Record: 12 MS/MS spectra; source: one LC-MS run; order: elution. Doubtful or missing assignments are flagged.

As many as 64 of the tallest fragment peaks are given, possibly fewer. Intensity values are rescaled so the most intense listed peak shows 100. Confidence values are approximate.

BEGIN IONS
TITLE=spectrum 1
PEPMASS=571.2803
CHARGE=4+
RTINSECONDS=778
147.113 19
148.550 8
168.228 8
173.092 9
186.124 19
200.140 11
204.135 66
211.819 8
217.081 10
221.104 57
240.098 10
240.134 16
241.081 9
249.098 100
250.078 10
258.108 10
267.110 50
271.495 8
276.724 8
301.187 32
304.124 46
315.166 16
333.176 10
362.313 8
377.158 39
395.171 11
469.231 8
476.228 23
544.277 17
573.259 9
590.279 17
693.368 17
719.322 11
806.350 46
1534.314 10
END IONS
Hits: {"EHQVVVRNEEQKSEQEEGK": "fairly high, 90%"}
Share of listed intensity explained: 62%
Backbone bonds with an ion: 8 of 18
Protein match: Pinin (PNN, P79122)
Position in protein: 295-313
What each peak is: 147.113 [y1+], 186.124 [y2-H2O+], 204.135 [y2+], 217.081 [internal-SE], 240.098 [internal-EQ-H2O], 249.098 [b2-H2O+], 258.108 [internal-EQ], 267.110 [b2+], 315.166 [y3-H2O+], 333.176 [y3+], 377.158 [b3-H2O+], 395.171 [b3+], 476.228 [b4-H2O+], 573.259 [y5-NH3+], 590.279 [y5+], 719.322 [y6+], 806.350 [y7+]

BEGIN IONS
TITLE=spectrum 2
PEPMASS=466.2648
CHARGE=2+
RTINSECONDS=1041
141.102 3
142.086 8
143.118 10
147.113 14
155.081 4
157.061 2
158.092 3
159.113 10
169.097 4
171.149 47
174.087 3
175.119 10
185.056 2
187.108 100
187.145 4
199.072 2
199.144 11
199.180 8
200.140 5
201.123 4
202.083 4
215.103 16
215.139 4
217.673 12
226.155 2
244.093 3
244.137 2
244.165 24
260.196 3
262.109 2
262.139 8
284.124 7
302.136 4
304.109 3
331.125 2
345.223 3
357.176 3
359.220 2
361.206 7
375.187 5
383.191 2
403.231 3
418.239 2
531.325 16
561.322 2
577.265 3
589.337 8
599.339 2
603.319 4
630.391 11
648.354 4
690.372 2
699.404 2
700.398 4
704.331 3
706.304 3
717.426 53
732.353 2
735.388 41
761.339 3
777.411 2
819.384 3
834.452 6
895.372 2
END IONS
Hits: {"DVSVLRDK": "high, 99%"}
Share of listed intensity explained: 43%
Backbone bonds with an ion: 6 of 7
Protein match: Thy-1 membrane glycoprotein (THY1, F6QMY2)
Position in protein: 162-169
What each peak is: 147.113 [y1+], 187.108 [a2+], 215.103 [b2+], 262.139 [y2+], 284.124 [b3-H2O+], 302.136 [b3+], 359.220 [y6++], 383.191 [b4-H2O+], 418.239 [y3+], 531.325 [y4+], 630.391 [y5+], 700.398 [y6-NH3+], 717.426 [y6+]

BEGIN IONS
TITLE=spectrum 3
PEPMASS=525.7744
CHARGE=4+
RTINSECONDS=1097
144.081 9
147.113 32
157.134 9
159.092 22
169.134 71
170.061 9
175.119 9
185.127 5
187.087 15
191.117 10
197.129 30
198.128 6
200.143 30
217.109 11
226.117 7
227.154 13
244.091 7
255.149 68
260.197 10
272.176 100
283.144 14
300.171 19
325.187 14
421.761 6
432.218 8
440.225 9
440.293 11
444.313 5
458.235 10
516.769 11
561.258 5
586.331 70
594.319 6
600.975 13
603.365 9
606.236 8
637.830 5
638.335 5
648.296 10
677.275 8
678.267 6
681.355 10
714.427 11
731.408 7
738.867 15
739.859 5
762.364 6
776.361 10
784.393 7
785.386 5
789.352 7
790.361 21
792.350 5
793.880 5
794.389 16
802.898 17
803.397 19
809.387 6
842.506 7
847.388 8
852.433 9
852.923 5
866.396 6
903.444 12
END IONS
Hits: {"WLPVQDSSTEDKKPGERK": "high, 99%"}
Share of listed intensity explained: 42%
Backbone bonds with an ion: 10 of 17
What each peak is: 147.113 [y1+], 159.092 [immonium W], 272.176 [a2+], 300.171 [b2+], 325.187 [internal-PVQ], 421.761 [y7++], 440.225 [internal-PGER], 586.331 [y5+], 594.319 [y10++], 600.975 [y16+++], 681.355 [y12++], 714.427 [y6+], 738.867 [y13++], 794.389 [y14-NH3++], 802.898 [y14++], 803.397 [y14++ 13C], 809.387 [b7-NH3+], 852.433 [y15++]

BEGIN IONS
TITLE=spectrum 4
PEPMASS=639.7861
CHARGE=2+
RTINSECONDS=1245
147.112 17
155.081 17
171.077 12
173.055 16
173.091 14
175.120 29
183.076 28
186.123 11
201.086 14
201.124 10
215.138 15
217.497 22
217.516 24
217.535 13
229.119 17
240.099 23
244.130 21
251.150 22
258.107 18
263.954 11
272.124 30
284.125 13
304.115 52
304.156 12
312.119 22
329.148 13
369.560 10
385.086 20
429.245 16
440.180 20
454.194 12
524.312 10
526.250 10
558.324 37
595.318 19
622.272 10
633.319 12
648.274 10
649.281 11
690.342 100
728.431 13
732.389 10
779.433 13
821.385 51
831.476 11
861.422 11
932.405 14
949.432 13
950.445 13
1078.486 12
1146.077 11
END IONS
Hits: {"EAEQMGSELER": "high, 99%"}
Share of listed intensity explained: 37%
Backbone bonds with an ion: 7 of 10
Protein match: Nuclear mitotic apparatus protein 1 (NUMA1, A0ABI0P0E9)
Position in protein: 972-982
What each peak is: 173.091 [a2+], 175.120 [y1+], 183.076 [b2-H2O+], 201.086 [b2+], 304.156 [y2+], 312.119 [b3-H2O+], 329.148 [internal-AEQ], 440.180 [b4-H2O+], 633.319 [y5+], 690.342 [y6+], 821.385 [y7+], 932.405 [y8-NH3+], 949.432 [y8+], 1078.486 [y9+]

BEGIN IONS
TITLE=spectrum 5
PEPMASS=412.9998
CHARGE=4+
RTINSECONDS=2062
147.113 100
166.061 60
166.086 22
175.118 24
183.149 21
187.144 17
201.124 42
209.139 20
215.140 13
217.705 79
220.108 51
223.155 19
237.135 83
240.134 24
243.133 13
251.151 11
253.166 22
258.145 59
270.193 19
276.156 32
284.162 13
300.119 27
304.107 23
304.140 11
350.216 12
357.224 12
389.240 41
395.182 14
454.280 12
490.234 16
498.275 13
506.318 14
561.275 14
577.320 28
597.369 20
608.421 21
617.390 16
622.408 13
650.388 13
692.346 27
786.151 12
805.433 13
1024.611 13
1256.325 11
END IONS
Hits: {"VHLRPLKLDSTLEK": "high, 99%"}
Share of listed intensity explained: 39%
Backbone bonds with an ion: 9 of 13
Protein match: Mitochondrial inner membrane m-AAA protease component AFG3L2 (AFG3L2, Q2KJI7)
Position in protein: 490-503
What each peak is: 147.113 [y1+], 209.139 [a2+], 237.135 [b2+], 258.145 [y2-H2O+], 276.156 [y2+], 350.216 [b3+], 389.240 [y3+], 506.318 [b4+], 577.320 [y5+], 650.388 [y11++], 692.346 [y6+], 805.433 [y7+]

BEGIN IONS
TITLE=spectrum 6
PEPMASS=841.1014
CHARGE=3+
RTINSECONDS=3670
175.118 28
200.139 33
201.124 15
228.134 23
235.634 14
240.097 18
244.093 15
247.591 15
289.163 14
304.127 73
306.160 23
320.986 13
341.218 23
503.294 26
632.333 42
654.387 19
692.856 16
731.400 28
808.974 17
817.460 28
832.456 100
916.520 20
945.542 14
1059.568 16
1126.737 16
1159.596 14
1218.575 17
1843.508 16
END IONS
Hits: {"LRSPVTYVDQSSENITVETLNR": "high, 99%"}
Share of listed intensity explained: 63%
Backbone bonds with an ion: 12 of 21
Protein match: Amine oxidase [flavin-containing] A (MAOA, P21398)
Position in protein: 240-261
What each peak is: 175.118 [y1+], 200.139 [internal-NI-CO], 201.124 [internal-VT], 228.134 [internal-NI], 244.093 [internal-DQ], 289.163 [y2+], 503.294 [y4+], 632.333 [y5+], 654.387 [b6+], 731.400 [y6+], 817.460 [b7+], 832.456 [y7+], 916.520 [b8+], 945.542 [y8+], 1059.568 [y9+], 1159.596 [b10+]

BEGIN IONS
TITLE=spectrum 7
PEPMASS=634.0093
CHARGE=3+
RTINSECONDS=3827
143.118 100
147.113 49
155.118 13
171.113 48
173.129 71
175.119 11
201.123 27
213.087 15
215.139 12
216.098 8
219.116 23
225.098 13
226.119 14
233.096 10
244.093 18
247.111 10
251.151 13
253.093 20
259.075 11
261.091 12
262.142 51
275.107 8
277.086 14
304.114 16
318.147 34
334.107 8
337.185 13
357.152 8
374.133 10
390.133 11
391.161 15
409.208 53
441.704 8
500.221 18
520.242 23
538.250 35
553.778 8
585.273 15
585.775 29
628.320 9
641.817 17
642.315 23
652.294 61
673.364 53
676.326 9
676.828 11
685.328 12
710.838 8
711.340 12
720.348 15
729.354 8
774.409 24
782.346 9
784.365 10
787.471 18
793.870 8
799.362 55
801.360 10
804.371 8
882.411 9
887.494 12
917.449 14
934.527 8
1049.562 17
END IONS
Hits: {"SLNNQIETLLTPEGSRK": "fairly high, 90%"}
Share of listed intensity explained: 19%
Backbone bonds with an ion: 5 of 16
Protein match: Collagen alpha-2(I) chain (COL1A2, P02465)
Position in protein: 1139-1155
What each peak is: 147.113 [y1+], 173.129 [a2+], 201.123 [b2+], 337.185 [y6++], 673.364 [y6+], 774.409 [y7+], 887.494 [y8+]

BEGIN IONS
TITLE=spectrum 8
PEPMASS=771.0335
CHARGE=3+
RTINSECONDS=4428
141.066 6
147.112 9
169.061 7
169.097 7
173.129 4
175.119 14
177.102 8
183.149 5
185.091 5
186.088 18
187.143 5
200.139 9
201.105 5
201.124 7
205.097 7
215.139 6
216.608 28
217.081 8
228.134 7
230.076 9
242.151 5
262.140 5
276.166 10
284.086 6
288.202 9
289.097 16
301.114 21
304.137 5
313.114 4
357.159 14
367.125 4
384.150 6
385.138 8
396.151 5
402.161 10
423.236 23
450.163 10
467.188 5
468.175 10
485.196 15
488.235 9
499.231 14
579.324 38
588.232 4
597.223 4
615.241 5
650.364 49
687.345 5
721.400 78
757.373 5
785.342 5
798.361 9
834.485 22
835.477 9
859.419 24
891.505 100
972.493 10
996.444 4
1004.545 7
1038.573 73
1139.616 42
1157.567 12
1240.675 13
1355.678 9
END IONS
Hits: {"AGC[Carbamidomethyl]PLPAMPMQGGALSPEEELR": "fairly high, 90%"}
Share of listed intensity explained: 12%
Backbone bonds with an ion: 8 of 21
Protein match: Neuronal pentraxin 2 (NPTX2, A0AAA9SAB8)
Position in protein: 39-60
What each peak is: 175.119 [y1+], 288.202 [y2+], 289.097 [b3+], 499.231 [b5+], 757.373 [y14++], 798.361 [b8+], 859.419 [y7+], 972.493 [y8+], 1157.567 [y11+]
Likely co-fragmented peptide: ANDTTFGLAAGVFTR (2+, m/z 770.89): 186.088 [b2+], 276.166 [y2+], 301.114 [b3+], 402.161 [b4+], 423.236 [y3+], 579.324 [y5+], 650.364 [y6+], 721.400 [y7+], 834.485 [y8+], 891.505 [y9+], 1038.573 [y10+], 1139.616 [y11+]

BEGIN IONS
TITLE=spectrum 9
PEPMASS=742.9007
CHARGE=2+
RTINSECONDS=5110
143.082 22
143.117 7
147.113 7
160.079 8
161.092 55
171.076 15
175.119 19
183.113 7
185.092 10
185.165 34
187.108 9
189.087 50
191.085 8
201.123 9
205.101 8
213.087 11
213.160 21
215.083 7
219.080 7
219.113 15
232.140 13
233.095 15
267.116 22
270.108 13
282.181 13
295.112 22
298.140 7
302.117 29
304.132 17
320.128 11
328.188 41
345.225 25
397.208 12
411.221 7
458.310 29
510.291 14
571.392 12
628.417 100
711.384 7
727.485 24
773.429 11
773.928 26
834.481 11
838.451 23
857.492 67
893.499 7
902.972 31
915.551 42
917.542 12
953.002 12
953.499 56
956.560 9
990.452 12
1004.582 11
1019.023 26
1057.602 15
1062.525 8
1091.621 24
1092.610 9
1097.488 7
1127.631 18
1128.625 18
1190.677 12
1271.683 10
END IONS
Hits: {"YMVSGINVYGILR": "fairly high, 90%"}
Share of listed intensity explained: 12%
Backbone bonds with an ion: 6 of 12
Protein match: GPI-anchor transamidase component GPAA1 (GPAA1, A0A3Q1LJR3)
Position in protein: 122-134
What each peak is: 175.119 [y1+], 267.116 [a2+], 295.112 [b2+], 458.310 [y4+], 834.481 [y7+], 1004.582 [y9+], 1091.621 [y10+], 1190.677 [y11+]
Likely co-fragmented peptide: TSMTEEYRVPDGMVGLIIGR (3+, m/z 742.04): 189.087 [b2+], 232.140 [y2+], 320.128 [b3+], 345.225 [y3+], 571.392 [y5+], 628.417 [y6+], 727.485 [y7+], 915.551 [y9+], 1097.488 [b9+], 1127.631 [y11+]

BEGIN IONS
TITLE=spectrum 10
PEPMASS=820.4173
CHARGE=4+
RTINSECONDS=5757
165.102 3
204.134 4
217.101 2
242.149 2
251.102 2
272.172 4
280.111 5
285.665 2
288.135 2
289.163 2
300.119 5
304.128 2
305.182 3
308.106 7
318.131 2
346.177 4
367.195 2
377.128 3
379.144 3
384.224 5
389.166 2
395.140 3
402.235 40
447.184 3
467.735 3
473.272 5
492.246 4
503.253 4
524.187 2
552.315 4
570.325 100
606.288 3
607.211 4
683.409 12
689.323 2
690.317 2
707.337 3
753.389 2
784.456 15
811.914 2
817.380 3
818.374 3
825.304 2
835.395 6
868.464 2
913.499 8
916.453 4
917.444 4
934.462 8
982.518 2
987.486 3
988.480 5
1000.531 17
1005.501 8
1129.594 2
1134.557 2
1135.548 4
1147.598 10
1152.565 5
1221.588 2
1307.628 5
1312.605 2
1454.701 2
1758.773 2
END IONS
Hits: {"STEALPEKTEAVSEALESLESVLRHPADNR": "low, 60%"}
What each peak is: 289.163 [y2+], 300.119 [b3-H2O+], 318.131 [b3+], 389.166 [b4+], 811.914 [y14++], 868.464 [y15++], 1147.598 [y10-NH3+], 1152.565 [y21-H2O++], 1454.701 [b14-H2O+]
Likely co-fragmented peptide: YSIQNTQVAFC[Carbamidomethyl]FSETIPAPTGK (3+, m/z 820.40): 204.134 [y2+], 251.102 [b2+], 305.182 [y3+], 402.235 [y4+], 473.272 [y5+], 492.246 [b4+], 570.325 [y6+], 606.288 [b5+], 683.409 [y7+], 707.337 [b6+], 784.456 [y8+], 835.395 [b7+], 913.499 [y9+], 934.462 [b8+], 1000.531 [y10+], 1005.501 [b9+], 1307.628 [y12+], 1312.605 [b11+]

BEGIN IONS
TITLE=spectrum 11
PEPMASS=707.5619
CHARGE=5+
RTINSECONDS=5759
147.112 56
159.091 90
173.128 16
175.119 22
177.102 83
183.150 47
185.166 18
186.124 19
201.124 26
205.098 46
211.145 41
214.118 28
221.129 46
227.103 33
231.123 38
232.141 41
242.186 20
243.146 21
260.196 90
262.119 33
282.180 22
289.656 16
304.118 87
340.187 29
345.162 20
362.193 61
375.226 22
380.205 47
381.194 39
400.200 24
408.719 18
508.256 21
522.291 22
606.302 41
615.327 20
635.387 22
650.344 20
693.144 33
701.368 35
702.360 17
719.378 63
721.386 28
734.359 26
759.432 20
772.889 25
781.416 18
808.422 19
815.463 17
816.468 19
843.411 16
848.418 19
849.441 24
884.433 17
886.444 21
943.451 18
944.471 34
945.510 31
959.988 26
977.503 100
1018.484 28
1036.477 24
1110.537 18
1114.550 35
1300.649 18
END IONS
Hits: {"NKHPELPLAVYHVSGEFAMLWHGAQAGAFDLK": "high, 99%"}
Share of listed intensity explained: 55%
Backbone bonds with an ion: 19 of 31
Protein match: Delta-aminolevulinic acid dehydratase (ALAD, Q58DK5)
Position in protein: 266-297
What each peak is: 147.112 [y1+], 159.091 [immonium W], 183.150 [internal-LP-CO], 211.145 [internal-LP], 227.103 [internal-PE], 242.186 [y2-H2O+], 243.146 [b2+], 260.196 [y2+], 282.180 [internal-PLA], 340.187 [internal-PEL], 362.193 [b3-H2O+], 375.226 [y3+], 380.205 [b3+], 400.200 [internal-VYH], 408.719 [b7++], 522.291 [y4+], 606.302 [b5+], 650.344 [y6+], 701.368 [b6-H2O+], 702.360 [b6-NH3+], 719.378 [b6+], 721.386 [y7+], 772.889 [y14++], 808.422 [y15++], 849.441 [y8+], 886.444 [b16++], 959.988 [b17++], 977.503 [y10+], 1018.484 [y19++], 1114.550 [y11+], 1300.649 [y12+]

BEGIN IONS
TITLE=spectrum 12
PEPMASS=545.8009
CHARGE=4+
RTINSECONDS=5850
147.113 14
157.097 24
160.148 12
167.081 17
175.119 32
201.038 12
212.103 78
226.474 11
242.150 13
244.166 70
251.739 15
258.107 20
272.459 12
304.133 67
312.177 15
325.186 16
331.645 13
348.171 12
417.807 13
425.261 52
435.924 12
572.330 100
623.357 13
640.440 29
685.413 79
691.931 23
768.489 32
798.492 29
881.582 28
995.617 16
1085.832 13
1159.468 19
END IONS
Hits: {"SPNTDREVLQELILFLHR": "fairly high, 90%"}
Share of listed intensity explained: 38%
Backbone bonds with an ion: 6 of 17
Protein match: Cullin 7 (CUL7, E1BK00)
Position in protein: 708-725
What each peak is: 157.097 [a2+], 167.081 [b2-H2O+], 175.119 [y1+], 312.177 [y2+], 425.261 [y3+], 572.330 [y4+], 685.413 [y5+], 798.492 [y6+]

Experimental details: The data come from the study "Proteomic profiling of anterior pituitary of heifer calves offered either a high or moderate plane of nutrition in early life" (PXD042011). Sample origin: Bos taurus. The enzyme used for digestion was trypsin. The peptide ions were fragmented by HCD; the mass spectrometer was Q Exactive HF.